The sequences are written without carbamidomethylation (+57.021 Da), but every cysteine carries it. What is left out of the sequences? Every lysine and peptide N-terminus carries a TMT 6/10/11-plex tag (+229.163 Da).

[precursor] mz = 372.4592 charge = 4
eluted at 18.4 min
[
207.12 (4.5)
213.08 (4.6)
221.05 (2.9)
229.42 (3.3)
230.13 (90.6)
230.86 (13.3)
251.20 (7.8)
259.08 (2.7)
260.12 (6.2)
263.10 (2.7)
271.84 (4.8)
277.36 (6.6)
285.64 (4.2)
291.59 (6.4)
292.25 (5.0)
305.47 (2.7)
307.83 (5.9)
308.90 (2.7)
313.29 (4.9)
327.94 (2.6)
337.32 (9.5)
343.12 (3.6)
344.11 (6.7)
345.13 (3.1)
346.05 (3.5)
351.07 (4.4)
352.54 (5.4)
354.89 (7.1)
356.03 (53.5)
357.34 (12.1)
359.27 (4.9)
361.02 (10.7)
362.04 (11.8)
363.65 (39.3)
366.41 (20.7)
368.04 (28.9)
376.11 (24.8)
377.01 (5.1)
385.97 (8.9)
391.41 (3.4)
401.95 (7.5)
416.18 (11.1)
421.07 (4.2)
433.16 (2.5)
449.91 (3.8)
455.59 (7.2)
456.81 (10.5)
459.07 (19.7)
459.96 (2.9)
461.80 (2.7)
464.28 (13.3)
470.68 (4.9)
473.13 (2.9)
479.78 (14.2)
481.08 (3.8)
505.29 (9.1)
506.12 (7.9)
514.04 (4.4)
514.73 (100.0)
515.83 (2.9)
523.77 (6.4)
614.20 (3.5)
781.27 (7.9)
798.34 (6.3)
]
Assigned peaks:
230.13  y3(2+)
514.73  b7(2+)
459.07  y3 or y7(2+)
368.04  precursor-H2O(4+)
Match: NLIDLDDQRR 85%
Molecular formula: C59[13C]4H108N19[15N]O21
Calculated mass: 1485.8102 Da
Error: -1.7 ppm
Intensity explained: 34%
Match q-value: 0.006
Source protein: Osmosensitive cation channel TMEM63C (Tmem63c, Q8CBX0)
Position in protein: 259-268
Species: Mus musculus
Residues the ladder does not order: N1-D7, Q8-R10

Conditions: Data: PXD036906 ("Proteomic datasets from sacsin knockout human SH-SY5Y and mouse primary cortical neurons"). Source species: Mus musculus. Peptides were produced with trypsin as the protease. Ions fragmented via CID. Fragment masses are of low resolution, good to about 0.5 m/z.